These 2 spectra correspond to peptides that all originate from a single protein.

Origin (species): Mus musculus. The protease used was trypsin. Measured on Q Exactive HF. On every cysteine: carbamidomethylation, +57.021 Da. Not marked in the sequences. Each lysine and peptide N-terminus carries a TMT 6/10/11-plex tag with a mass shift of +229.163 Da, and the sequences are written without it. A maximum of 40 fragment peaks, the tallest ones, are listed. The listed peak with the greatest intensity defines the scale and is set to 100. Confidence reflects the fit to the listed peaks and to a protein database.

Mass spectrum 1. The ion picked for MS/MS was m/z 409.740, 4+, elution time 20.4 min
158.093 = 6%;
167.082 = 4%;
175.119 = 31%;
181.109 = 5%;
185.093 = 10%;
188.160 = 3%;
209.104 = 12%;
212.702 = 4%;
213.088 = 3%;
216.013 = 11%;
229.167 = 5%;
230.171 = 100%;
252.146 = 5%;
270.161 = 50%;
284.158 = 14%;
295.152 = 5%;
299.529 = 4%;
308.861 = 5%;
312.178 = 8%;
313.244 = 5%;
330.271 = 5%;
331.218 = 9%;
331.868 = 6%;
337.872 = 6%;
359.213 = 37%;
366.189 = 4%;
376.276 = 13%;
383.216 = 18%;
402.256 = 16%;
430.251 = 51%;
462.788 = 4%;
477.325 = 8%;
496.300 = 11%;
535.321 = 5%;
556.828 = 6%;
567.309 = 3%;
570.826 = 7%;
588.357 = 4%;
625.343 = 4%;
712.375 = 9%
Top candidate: EAHKSEIAHR - 0.99
Identified fragments: 158.093: y_1-NH3; 175.119: y_1; 181.109: internal AH-CO; 209.104: internal AH; 230.171: tag ion; 284.158: b_3++; 295.152: y_2-NH3; 308.861: b_4+++; 312.178: y_2; 331.218: a_1; 337.872: b_5+++; 359.213: b_1; 366.189: y_3-NH3; 383.216: y_3; 402.256: a_2; 430.251: b_2; 462.788: b_4++; 496.300: y_4; 535.321: y_7++; 567.309: b_3; 570.826: b_6++; 625.343: y_5; 712.375: y_6

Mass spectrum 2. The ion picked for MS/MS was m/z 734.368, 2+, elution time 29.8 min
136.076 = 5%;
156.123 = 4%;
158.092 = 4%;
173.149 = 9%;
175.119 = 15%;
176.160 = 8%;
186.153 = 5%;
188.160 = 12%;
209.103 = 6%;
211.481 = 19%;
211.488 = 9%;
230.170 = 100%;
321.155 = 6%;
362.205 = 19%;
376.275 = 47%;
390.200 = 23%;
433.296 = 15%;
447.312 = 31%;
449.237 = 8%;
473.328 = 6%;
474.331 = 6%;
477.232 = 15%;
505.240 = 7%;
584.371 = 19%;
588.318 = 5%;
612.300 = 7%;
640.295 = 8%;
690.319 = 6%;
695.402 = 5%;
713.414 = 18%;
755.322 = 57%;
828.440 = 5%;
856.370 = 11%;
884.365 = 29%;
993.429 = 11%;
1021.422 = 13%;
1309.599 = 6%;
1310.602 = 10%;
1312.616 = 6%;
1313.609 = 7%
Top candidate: CSYDEHAK - 0.99
Identified fragments: 136.076: Y immonium; 209.103: internal HA; 230.170: tag ion; 362.205: a_1; 376.275: y_1; 390.200: b_1; 447.312: y_2; 449.237: a_2; 477.232: b_2; 584.371: y_3; 612.300: a_3; 640.295: b_3; 695.402: y_4-H2O; 713.414: y_4; 755.322: b_4; 828.440: y_5; 856.370: a_5; 884.365: b_5; 993.429: a_6; 1021.422: b_6

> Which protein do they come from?
Albumin (Alb, P07724).

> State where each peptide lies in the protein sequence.
EAHKSEIAHR (25-34), CSYDEHAK (58-65).

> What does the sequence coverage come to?
18 of 608 residues; coverage 3%.